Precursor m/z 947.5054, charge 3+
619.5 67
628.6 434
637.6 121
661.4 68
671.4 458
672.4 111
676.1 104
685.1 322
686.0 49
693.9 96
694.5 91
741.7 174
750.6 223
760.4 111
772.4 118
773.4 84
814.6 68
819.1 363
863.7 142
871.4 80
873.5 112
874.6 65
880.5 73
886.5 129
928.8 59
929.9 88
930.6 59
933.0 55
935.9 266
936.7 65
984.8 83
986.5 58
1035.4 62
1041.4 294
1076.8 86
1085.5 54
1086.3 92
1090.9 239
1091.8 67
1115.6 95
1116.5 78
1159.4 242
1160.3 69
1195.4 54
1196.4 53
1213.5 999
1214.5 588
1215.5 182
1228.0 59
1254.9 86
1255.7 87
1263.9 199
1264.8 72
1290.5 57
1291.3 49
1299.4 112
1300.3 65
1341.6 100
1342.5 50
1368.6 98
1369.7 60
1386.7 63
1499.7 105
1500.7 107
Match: ALSDHHVILEGTLLKPNMVTPGSDAPK, 99%
Modified residues: none | Error: +1.5 ppm | Explained intensity: 71% | Cleavages seen: 17 of 26 | Measured neutral mass: 2839.494 Da | Residues whose order the peaks leave open: A1-L2, S3-D4, G11-T12, P16-M18, P21-D24, P26-K27
Assigned peaks:
619.5 67 unassigned
628.6 434 unassigned
637.6 121 b12++
661.4 68 b6+
671.4 458 y7+ or y13++
672.4 111 unassigned
676.1 104 unassigned
685.1 322 b13-H2O++
686.0 49 unassigned
693.9 96 b13++
694.5 91 unassigned
741.7 174 unassigned
750.6 223 b14++
760.4 111 b7+
772.4 118 y8+
773.4 84 unassigned
814.6 68 b15++
819.1 363 y23+++
863.7 142 y17++
871.4 80 y9+
873.5 112 b8+
874.6 65 b8+ isotope
880.5 73 unassigned
886.5 129 y25+++
928.8 59 unassigned
929.9 88 unassigned
930.6 59 unassigned
933.0 55 unassigned
935.9 266 unassigned
936.7 65 unassigned
984.8 83 y19++
986.5 58 b9+
1035.4 62 b19++
1041.4 294 y20++
1076.8 86 b20-H2O++
1085.5 54 b20++
1086.3 92 unassigned
1090.9 239 y21++
1091.8 67 unassigned
1115.6 95 b10+
1116.5 78 unassigned
1159.4 242 y22++
1160.3 69 unassigned
1195.4 54 unassigned
1196.4 53 unassigned
1213.5 999 y12+
1214.5 588 y12+ isotope
1215.5 182 unassigned
1228.0 59 y23++
1254.9 86 b24-H2O++
1255.7 87 b12-H2O+
1263.9 199 b24++
1264.8 72 unassigned
1290.5 57 unassigned
1291.3 49 unassigned
1299.4 112 b25++
1300.3 65 unassigned
1341.6 100 y13+
1342.5 50 y13+ isotope
1368.6 98 b13-H2O+
1369.7 60 b13-H2O+ isotope
1386.7 63 b13+
1499.7 105 b14+
1500.7 107 b14+ isotope

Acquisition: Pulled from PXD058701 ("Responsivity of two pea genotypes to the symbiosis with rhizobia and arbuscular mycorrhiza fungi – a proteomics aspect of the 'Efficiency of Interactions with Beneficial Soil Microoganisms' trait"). The biological source of the sample is Lathyrus oleraceus. The study compares root proteome responses of a highly symbiotically responsive pea genotype (k-8274) and a low-responsive genotype (k-3358) grown in non-sterile soil. Plants were left uninoculated, given mineral nitrogen, inoculated with rhizobia, or co-inoculated with rhizobia and arbuscular mycorrhizal fungi, and roots were harvested after four weeks. This deposit holds only a subset of runs (control and rhizobia plus AMF). Sample conditions: strain: k-3358 (low responsive); material: root; treatment: non-inoculated control; time: 4 weeks growth; medium: non-sterile soil. Digestion of the proteins employed trypsin. The spectra come from LTQ Orbitrap, and fragmentation was by CID. Fragment masses are of low resolution, good to about 0.5 m/z.